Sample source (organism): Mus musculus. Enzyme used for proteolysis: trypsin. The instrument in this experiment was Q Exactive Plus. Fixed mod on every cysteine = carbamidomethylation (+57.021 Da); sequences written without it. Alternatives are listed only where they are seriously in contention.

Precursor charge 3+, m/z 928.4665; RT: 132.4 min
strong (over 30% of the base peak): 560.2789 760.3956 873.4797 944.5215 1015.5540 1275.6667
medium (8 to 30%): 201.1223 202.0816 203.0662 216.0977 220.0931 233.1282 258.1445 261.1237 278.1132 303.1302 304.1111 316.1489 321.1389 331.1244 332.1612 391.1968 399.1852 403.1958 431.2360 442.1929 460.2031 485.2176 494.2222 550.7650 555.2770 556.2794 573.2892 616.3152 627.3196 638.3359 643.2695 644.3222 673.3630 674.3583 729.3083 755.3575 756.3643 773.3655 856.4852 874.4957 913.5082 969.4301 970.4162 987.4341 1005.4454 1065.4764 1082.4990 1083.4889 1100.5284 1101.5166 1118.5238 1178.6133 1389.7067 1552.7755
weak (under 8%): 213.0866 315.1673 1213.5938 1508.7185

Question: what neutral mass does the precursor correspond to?
It comes to 2782.378 Da, via (m/z − 1.00728) × 3.

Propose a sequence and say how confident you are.
QSVTENSGTTIIYNPYAALSIEQQR (confidence 99%)

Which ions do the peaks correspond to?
{"int. VT": 201.1223, "int. NS": 202.0816, "b2": 216.0977, "int. PY-28": 233.1282, "int. PY": 261.1237, "int. YN": 278.1132, "b3": 315.1673, "int. ENS": 331.1244, "int. PYA": 332.1612, "int. IYN": 391.1968, "b4-17": 399.1852, "int. PYAA": 403.1958, "y3": 431.2360, "y4": 560.2789, "y11(2+)": 638.3359, "y5": 673.3630, "b7-17": 729.3083, "y6": 760.3956, "y7": 873.4797, "y8": 944.5215, "b10-18": 987.4341, "b10": 1005.4454, "y9": 1015.5540, "b11-18": 1100.5284, "b11-17": 1101.5166, "b11": 1118.5238, "y10": 1178.6133, "b12-18": 1213.5938, "y11": 1275.6667, "y12": 1389.7067, "b14": 1508.7185, "y13": 1552.7755}
Probable second peptide in the scan: SGLSDLAESLTNDTETNS (2+), giving y2 220.0931, b3 258.1445, y3 321.1389, b5 460.2031, b6 573.2892, b7 644.3222, b8 773.3655